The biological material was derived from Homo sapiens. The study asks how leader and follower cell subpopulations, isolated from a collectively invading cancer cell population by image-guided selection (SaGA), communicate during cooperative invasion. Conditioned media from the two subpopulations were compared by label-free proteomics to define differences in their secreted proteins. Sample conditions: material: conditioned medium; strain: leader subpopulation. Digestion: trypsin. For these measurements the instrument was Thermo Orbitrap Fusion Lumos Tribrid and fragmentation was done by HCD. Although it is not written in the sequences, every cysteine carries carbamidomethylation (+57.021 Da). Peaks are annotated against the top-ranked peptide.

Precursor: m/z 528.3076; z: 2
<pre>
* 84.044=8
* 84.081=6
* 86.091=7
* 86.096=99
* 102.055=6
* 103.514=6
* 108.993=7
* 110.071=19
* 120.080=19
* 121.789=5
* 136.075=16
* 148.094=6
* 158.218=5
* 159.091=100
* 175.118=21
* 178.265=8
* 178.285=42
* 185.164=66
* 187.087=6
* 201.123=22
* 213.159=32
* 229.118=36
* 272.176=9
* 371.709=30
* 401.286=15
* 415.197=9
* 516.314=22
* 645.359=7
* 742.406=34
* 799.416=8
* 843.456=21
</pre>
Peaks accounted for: 175.118 y1; 401.286 y3; 516.314 y4; 645.359 y5; 742.406 y6; 371.709 y6^2+; 843.456 y7; 213.159 b2; 185.164 a2; 201.123 int VT; 229.118 int DI; 84.044 immonium E-H2O; 86.096 immonium L/I; 102.055 immonium E
Proposed peptide: IVTPEDILR
Probability correct: 0.99
PTMs: none; Monoisotopic mass: 1054.6023 Da; Mass error: -1.5 ppm; Matched intensity: 60%; Bond coverage: 6 of 8; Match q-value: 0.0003; Protein: Ubiquitin carboxyl-terminal hydrolase 14 (USP14, P54578); Neutral mass: 1054.601 Da; Termini: one end was not made by the enzyme